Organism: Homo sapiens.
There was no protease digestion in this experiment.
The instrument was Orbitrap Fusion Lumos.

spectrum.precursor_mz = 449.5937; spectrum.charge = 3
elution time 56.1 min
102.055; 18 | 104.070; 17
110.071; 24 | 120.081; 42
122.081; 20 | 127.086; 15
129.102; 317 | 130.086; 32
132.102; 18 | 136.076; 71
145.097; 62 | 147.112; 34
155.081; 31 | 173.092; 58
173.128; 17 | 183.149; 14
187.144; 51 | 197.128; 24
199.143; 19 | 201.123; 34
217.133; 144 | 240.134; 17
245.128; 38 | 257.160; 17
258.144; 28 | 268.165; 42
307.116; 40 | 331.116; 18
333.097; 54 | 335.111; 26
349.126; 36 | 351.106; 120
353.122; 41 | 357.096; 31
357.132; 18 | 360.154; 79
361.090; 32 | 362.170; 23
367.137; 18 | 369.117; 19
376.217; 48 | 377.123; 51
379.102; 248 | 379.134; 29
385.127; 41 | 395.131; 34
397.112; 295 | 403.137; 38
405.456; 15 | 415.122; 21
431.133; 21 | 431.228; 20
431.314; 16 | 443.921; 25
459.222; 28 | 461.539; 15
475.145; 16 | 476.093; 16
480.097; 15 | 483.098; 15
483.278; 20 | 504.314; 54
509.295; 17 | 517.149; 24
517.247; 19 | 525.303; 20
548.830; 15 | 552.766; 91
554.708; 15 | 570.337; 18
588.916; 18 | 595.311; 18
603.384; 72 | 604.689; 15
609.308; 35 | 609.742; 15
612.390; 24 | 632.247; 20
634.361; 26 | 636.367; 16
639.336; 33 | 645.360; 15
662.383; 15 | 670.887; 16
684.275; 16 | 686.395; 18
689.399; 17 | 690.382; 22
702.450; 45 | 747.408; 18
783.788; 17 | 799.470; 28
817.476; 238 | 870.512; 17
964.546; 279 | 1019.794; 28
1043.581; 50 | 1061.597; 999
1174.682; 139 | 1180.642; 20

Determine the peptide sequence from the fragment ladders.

The 3+ precursor at m/z 449.5937 corresponds to a neutral mass of 1345.759 Da.

y series from the C-terminal end, starting value H2O + H+ (19.018):
y1 147.112: +128.094 = K
y3 376.217: +229.105 = possibly Q + T
y4 504.314: +128.097 = K
y5 603.384: +99.070 = V
y6 702.450: +99.066 = V
y7 817.476: +115.026 = D
y8 964.546: +147.070 = F
y9 1061.597: +97.051 = P
y10 1174.682: +113.085 = L/I
Gap between the last y ion and the whole peptide (MH+): 172.08 = possibly A + T

So far the sequence reads [172.08]LPFDVVK[229.105]K, with masses in place of the unread parts. Mass does not tell L from I, so L stands for either.

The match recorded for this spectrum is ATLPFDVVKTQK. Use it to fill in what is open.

172.08: AT, 172.085 by calculation
229.105: TQ, 229.106 by calculation
Its calculated mass is 1345.761 Da, and the precursor gives 1345.759.

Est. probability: 99%
Annotated peaks: 120.081 -> Imm-F, 129.102 -> y1-H2O, 130.086 -> y1-NH3, 145.097 -> a2, 147.112 -> y1, 155.081 -> b2-H2O, 173.092 -> b2, 199.143 -> int(VV), 217.133 -> int(PF-CO), 245.128 -> int(PF), 257.160 -> y2-H2O, 258.144 -> y2-NH3, 268.165 -> b3-H2O, 360.154 -> int(PFD), 362.170 -> int(FDV), 376.217 -> y3, 443.921 -> p-NH3+++, 459.222 -> int(PFDV), 504.314 -> y4, 603.384 -> y5, 702.450 -> y6, 799.470 -> y7-H2O, 817.476 -> y7, 964.546 -> y8, 1043.581 -> y9-H2O, 1061.597 -> y9, 1174.682 -> y10